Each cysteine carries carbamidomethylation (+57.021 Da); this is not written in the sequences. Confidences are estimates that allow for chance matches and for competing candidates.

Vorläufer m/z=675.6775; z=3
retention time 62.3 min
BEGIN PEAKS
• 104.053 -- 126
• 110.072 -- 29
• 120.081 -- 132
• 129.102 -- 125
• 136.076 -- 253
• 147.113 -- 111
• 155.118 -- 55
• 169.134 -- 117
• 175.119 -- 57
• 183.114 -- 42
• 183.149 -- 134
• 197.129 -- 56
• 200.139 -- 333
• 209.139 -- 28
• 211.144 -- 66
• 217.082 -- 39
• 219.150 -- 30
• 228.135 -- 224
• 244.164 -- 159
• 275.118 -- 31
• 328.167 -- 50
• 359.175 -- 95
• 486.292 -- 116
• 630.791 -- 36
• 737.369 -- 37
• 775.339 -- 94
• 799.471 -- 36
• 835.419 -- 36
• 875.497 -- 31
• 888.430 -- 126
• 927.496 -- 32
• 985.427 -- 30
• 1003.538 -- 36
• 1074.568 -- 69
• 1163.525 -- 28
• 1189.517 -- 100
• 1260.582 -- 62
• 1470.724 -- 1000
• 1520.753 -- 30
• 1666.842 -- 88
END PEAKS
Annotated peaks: y1 = 147.113, y4 = 486.292, y7 = 799.471, y11 = 1260.582, y11(2+) = 630.791, y13 = 1470.724, y15 = 1666.842, b2 = 228.135, b3 = 359.175, y1-H2O = 129.102, a2 = 200.139, PV-CO internal = 169.134, PI-CO internal = 183.149, PV internal = 197.129, PI internal = 211.144, MPV internal = 328.167, immonium M = 104.053
Likeliest peptide: NLMPVPIADCDGQKPEIK
Confidence: 90%
Modified residues: only the fixed ones; Precursor error: +1.8 ppm; Matched intensity: 65%; Bonds covered: 7 of 17; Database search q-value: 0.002; Order not fixed by the main ion series: N1-L2, P4-V5, P6-I7, A8-D11, G12-K14, P15-I17

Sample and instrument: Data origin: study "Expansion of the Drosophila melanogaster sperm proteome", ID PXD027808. The origin of the sample is Drosophila melanogaster. Sperm in LDS buffer with reducing agent, 1D SDS-PAGE, in-gel trypsin digestion; nano C18 EASY-spray column, 120 min acetonitrile gradient; Q Exactive, data-dependent Top 20 MS/MS. Experimental condition: strain: w1118; material: sperm from seminal vesicles; time: 7 days old; medium: cornmeal medium. Protease used: trypsin. Note that the instrument was Q Exactive.